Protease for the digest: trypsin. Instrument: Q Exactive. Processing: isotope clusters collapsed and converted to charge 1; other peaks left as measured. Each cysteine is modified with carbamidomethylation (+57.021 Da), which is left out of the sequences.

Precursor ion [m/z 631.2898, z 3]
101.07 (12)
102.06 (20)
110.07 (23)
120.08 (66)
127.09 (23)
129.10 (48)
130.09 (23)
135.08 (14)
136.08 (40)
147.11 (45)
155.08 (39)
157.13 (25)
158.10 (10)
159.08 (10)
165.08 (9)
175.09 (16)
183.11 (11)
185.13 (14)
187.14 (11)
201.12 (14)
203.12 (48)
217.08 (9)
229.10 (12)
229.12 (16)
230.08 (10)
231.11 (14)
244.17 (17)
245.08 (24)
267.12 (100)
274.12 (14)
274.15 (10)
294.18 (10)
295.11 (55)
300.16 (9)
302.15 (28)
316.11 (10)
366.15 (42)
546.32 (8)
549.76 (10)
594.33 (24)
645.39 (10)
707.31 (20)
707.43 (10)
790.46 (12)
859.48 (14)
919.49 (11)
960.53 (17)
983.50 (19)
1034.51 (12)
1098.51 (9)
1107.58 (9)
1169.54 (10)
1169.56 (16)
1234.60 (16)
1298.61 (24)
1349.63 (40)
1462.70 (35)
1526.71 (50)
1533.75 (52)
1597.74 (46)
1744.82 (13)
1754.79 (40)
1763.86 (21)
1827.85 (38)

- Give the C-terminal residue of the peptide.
  Lysine [K].

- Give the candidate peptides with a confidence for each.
  M[Oxidation]FALDEADEM[Oxidation]LSRGFK [very high]

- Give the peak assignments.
  imm(E) 102.06
imm(F) 120.08
y(1)-H2O 129.10
y(1)-NH3 130.09
y(1) 147.11
b(2)-CH4SO 231.11
a(2) 267.12
y(2) 294.18
b(2) 295.11
internal ALD 300.16
b(3)-CH4SO 302.15
internal DEA 316.11
b(3) 366.15
y(9)²⁺ 549.76
y(5) 594.33
y(12)²⁺ 707.31
y(8) 983.50
y(9) 1098.51
y(10) 1169.56
y(11)-CH4SO 1234.60
y(11) 1298.61
y(12)-CH4SO 1349.63
y(13) 1526.71
y(14)-CH4SO 1533.75
y(14) 1597.74
y(15) 1744.82

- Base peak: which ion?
  The signal at m/z 267.12 corresponds to a(2), namely the first 2 residues (MF), charge 1+, minus CO.

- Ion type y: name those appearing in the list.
  y1, y2, y5, y8, y9, y10, y11, y12, y13, y14 and y15.